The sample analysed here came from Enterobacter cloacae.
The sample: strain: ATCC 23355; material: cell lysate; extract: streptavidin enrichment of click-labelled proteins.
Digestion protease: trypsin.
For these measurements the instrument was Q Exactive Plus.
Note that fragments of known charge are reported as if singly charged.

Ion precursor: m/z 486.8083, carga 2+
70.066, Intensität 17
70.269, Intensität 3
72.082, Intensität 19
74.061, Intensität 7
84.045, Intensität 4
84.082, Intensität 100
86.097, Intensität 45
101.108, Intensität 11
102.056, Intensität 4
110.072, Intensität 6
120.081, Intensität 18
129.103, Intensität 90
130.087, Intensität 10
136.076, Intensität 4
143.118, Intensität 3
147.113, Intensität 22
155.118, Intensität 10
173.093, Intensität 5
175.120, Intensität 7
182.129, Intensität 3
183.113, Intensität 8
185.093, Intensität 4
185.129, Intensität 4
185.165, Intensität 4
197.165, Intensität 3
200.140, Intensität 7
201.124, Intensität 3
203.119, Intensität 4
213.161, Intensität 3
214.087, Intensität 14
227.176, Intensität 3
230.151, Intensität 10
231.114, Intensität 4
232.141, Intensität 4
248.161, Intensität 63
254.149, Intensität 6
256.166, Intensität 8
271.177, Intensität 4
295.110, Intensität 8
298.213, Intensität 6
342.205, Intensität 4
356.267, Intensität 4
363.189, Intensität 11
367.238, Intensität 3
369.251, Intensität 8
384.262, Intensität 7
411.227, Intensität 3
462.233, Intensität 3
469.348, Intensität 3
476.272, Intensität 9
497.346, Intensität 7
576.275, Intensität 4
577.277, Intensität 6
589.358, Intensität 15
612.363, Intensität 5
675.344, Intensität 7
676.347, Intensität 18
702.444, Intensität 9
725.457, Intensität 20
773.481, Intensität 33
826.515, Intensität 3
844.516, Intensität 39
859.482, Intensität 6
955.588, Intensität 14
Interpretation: KAAILLDTK
Estimated confidence: 0.99
Modified residues: none; Error: +0.5 ppm; Explained intensity: 73%; Backbone bonds with an ion: 8 of 8; Precursor neutral mass: 971.602 Da
Fragment annotation: 147.113 -> y1+; 248.161 -> y2+; 363.189 -> y3+; 476.272 -> y4+; 589.358 -> y5+; 702.444 -> y6+; 773.481 -> y7+; 844.516 -> y8+; 200.140 -> b2+; 271.177 -> b3+; 384.262 -> b4+; 497.346 -> b5+; 725.457 -> b7+; 129.103 -> y1-H2O+; 130.087 -> y1-NH3+; 230.151 -> y2-H2O+; 182.129 -> b2-H2O+; 183.113 -> b2-NH3+; 254.149 -> b3-NH3+; 367.238 -> b4-NH3+; 101.108 -> a1+; 356.267 -> a4+; 469.348 -> a5+; 185.129 -> int AI; 227.176 -> int IL; 256.166 -> int AAI; 298.213 -> int AIL; 342.205 -> int LLD; 369.251 -> int AAIL; 74.061 -> imm T; 84.082 -> imm K-NH3; 86.097 -> imm L/I